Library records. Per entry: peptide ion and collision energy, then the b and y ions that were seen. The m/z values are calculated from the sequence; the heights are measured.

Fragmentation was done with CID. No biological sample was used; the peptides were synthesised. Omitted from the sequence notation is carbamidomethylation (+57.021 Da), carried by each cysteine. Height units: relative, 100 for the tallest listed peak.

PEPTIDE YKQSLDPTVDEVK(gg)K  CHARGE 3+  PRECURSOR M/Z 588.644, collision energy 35
244.663	1	y3^2
292.166	9	b2
366.698	4	y5^2
368.187	5	b6^2
389.251	10	y2
416.714	11	b7^2
420.224	4	b3
467.237	8	b8^2
488.319	15	y3
507.256	16	b4
515.282	100	y8^2
516.772	13	b9^2
572.796	11	y9^2
574.285	9	b10^2
617.362	14	y4
620.340	13	b5
629.338	4	y10^2
638.806	6	b11^2
672.854	5	y11^2
688.341	5	b12^2
732.389	61	y5
735.367	47	b6
736.883	24	y12^2
800.931	4	y13^2
809.410	11	b13^2
831.457	14	y6
832.420	5	b7
932.505	3	y7
933.468	10	b8
1029.557	3	y8
1032.536	3	b9

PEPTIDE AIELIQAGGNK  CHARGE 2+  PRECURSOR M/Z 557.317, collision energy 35
185.128	17	b2
261.156	5	y2
314.171	23	b3
318.177	16	y3
344.193	1	y7^2
375.199	36	y4
400.735	2	y8^2
427.255	50	b4
446.236	51	y5
465.256	29	y9^2
521.798	5	y10^2
540.339	100	b5
574.294	65	y6
668.398	37	b6
687.378	60	y7
739.435	34	b7
796.456	18	b8
800.462	41	y8
853.478	8	b9
929.505	57	y9
967.521	9	b10

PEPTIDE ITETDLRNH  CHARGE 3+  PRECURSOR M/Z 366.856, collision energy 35
156.077	5	y1
215.139	12	b2
270.120	100	y2
327.670	2	y5^2
344.182	1	b3
378.193	4	y6^2
426.221	1	y3
442.715	55	y7^2
472.246	2	b8^2
493.239	92	y8^2
560.256	18	b5

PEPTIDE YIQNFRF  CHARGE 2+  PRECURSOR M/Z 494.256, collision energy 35
166.086	10	y1
277.155	30	b2
322.187	7	y2
356.182	14	y5^2
405.213	14	b3
411.716	21	b6^2
412.724	11	y6^2
469.256	7	y3
519.256	3	b4
583.299	30	y4
666.325	2	b5
711.357	100	y5
822.426	11	b6
824.441	3	y6

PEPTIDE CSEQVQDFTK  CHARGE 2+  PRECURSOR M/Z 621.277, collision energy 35
248.070	20	b2
377.113	17	b3
395.229	19	y3
433.224	2	y7^2
505.171	100	b4
510.256	45	y4
541.262	2	y9^2
604.240	36	b5
638.314	64	y5
732.298	12	b6
737.383	49	y6
847.325	14	b7
865.441	33	y7
994.393	40	b8
1081.516	4	y9
1095.441	9	b9

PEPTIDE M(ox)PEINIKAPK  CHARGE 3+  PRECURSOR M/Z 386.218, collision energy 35
244.166	2	y2
245.095	5	b2
278.694	5	y5^2
315.203	5	y3
335.716	8	y6^2
392.258	8	y7^2
443.298	2	y4
457.244	27	b8^2
487.222	5	b4
505.771	100	b9^2
601.265	2	b5

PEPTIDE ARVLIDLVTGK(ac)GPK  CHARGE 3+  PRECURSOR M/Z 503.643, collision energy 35
244.166	4	y2
264.661	1	y5^2
301.187	22	y3
315.184	32	y6^2
334.708	2	b6^2
364.719	14	y7^2
391.250	33	b7^2
421.261	5	y8^2
440.784	100	b8^2
471.293	7	y4
478.774	3	y9^2
491.308	74	b9^2
519.819	2	b10^2
528.314	50	y5
553.382	4	b5
604.872	35	b11^2
629.362	98	y6
633.382	8	b12^2
668.409	13	b6
681.909	1	b13^2
728.430	15	y7
781.493	33	b7
880.561	16	b8